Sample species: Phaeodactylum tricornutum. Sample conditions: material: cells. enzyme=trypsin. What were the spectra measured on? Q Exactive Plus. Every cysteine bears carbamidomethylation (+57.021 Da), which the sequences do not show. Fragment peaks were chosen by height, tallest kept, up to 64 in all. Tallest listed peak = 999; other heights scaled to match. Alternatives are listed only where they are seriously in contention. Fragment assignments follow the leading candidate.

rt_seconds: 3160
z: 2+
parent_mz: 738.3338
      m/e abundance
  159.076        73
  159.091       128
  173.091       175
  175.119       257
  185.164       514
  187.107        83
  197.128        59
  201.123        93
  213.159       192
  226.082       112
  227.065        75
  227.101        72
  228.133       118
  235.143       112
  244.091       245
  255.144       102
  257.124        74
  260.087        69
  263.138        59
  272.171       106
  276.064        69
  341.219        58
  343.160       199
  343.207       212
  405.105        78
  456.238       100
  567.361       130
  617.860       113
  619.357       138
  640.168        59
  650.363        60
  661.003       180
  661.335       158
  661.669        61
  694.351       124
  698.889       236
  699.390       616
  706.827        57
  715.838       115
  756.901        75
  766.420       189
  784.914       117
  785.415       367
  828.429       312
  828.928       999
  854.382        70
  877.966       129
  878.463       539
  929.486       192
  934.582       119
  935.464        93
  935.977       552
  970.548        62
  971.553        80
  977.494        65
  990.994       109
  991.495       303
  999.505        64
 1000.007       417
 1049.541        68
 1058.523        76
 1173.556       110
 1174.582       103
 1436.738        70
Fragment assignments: 175.119 [y_1] | 343.207 [y_3] | 619.357 [y_5] | 766.420 [y_6] | 929.486 [y_7] | 1058.523 [y_8] | 1173.556 [y_9]
Call: AACDEYFYLPAR
How sure: 85%
Mods: only the fixed ones; Molecular formula: C67H94N16O20S; Monoisotopic mass: 1474.6551 Da; Error: -1.4 ppm; Matched intensity: 11%; Bonds covered: 7 of 11; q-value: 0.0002; Measured neutral mass: 1474.653 Da